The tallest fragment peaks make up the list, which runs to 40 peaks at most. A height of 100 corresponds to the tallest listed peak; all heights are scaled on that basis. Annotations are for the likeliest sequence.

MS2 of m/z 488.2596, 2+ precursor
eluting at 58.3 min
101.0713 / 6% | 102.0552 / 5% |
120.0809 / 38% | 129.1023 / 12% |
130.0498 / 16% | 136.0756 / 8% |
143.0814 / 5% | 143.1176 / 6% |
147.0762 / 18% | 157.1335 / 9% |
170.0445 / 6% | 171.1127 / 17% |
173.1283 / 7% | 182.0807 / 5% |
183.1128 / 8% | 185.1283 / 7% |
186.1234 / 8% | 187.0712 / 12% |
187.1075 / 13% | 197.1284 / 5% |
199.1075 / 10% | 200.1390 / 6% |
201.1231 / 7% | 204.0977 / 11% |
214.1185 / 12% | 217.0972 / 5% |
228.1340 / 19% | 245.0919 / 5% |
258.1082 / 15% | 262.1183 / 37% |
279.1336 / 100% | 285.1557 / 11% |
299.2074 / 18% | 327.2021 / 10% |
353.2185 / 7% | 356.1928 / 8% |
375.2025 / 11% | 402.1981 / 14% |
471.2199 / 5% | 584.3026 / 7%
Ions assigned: 182.0807 = y1; 279.1336 = y2; 171.1127 = b2; 228.1340 = b3; 327.2021 = b4; 584.3026 = b7; 143.1176 = a2; 200.1390 = a3; 299.2074 = a4; 214.1185 = int GGV; 258.1082 = int AAD; 285.1557 = int GGVA; 136.0756 = immonium Y
Possible peptides:
* IGGVAADLPY (99%)
Modifications: none; Elemental formula: C45H70N10O14; Precursor mass error: -2.7 ppm; Share of listed intensity explained: 44%; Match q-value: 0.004; Protein match: NAD(P)H-quinone oxidoreductase subunit H (ndhH, Q31ME6); Species: Synechococcus elongatus; Measured neutral mass: 974.505 Da; Order not shown by the fragments: I1-G2, A5-D7

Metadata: The sample originates from Synechococcus elongatus PCC 7942 = FACHB-805. Sample conditions: strain: PCC 7942; material: isolated thylakoid membranes; genotype: wild type; medium: BG11; treatment: growth light (40 µmol photons m-2 s-1); time: 14 days. Protein digestion was performed with trypsin. The mass spectrometer used for acquisition was Q Exactive.